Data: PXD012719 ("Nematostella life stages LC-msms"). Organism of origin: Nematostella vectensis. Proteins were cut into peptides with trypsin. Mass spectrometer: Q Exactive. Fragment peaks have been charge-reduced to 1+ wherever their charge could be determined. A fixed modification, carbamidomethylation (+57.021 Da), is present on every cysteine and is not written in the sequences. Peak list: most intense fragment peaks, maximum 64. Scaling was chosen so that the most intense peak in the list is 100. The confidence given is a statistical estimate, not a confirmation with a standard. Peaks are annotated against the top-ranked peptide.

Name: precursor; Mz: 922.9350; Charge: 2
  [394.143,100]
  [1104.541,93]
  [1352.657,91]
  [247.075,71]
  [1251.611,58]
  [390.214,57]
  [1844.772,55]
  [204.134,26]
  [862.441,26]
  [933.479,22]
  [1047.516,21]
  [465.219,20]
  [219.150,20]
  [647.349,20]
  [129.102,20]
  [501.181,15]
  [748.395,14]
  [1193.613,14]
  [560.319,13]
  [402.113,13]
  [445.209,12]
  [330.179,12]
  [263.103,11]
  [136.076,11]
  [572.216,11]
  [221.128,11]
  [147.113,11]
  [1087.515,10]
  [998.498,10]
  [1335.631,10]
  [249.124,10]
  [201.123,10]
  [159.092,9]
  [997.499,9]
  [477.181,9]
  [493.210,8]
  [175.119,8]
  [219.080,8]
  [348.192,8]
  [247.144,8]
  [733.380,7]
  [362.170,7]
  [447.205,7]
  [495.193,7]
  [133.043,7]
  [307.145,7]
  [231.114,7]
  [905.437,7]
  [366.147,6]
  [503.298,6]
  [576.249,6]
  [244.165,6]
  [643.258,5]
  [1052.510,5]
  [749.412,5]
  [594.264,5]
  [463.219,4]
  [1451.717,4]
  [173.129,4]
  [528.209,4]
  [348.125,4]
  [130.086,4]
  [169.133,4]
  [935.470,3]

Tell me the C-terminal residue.
Lysine, symbol K.

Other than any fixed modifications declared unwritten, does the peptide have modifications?
Modifications to report: none.

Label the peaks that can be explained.
  129.102 y1-H2O
  130.086 y1-NH3
  147.113 y1
  159.092 Imm-W
  173.129 int(VT-CO)
  201.123 int(VT)
  204.134 y2
  219.080 a2
  219.150 int(FV-CO)
  221.128 int(TF-CO)
  231.114 int(TF-H2O)
  247.075 b2
  247.144 int(FV)
  249.124 int(TF)
  263.103 int(DF)
  330.179 int(FVT-H2O)
  348.192 int(FVT)
  362.170 int(DFV)
  366.147 a3
  390.214 y3
  394.143 b3
  463.219 int(DFVT)
  465.219 a4
  493.210 b4
  503.298 y4
  560.319 y5
  576.249 b5-H2O
  594.264 b5
  647.349 y6
  748.395 y7
  862.441 y8
  933.479 y9
  1047.516 y10
  1087.515 y11-NH3
  1104.541 y11
  1251.611 y12
  1335.631 y13-NH3
  1352.657 y13
  1451.717 y14

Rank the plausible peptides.
MDFVTFGNANTSGIWGK - almost certain, 99%